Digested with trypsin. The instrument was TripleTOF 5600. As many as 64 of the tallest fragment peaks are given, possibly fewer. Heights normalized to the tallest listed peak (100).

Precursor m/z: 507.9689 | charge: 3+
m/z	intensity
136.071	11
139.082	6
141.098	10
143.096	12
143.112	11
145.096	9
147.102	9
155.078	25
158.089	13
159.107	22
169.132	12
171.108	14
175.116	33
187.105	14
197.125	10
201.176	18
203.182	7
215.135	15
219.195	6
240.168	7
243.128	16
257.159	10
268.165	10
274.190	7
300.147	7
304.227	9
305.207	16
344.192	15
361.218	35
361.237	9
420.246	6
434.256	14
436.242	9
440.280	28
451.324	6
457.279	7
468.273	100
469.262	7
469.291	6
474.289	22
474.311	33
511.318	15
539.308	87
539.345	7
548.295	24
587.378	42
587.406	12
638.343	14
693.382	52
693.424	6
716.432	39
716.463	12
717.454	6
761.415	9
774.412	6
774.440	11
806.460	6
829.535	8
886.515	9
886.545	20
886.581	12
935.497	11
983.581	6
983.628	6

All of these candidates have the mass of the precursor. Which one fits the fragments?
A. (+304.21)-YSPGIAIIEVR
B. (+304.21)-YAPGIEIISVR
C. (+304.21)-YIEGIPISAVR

Answer: B
In terms of matched b and y ions, the counts are 3 for A, 13 for B and 3 for C.

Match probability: 0.99
Fragment matches: {"158.089": "y1-17", "175.116": "y1", "187.105": "SV internal", "257.159": "y2-17", "268.165": "PGI internal", "274.190": "y2", "344.192": "y3-17", "361.218": "y3", "440.280": "a1", "457.279": "y4-17", "468.273": "b1", "474.311": "y4", "511.318": "a2", "539.308": "b2", "587.378": "y5", "693.382": "b4", "716.432": "y6", "806.460": "b5", "886.545": "y8", "935.497": "b6", "983.581": "y9"}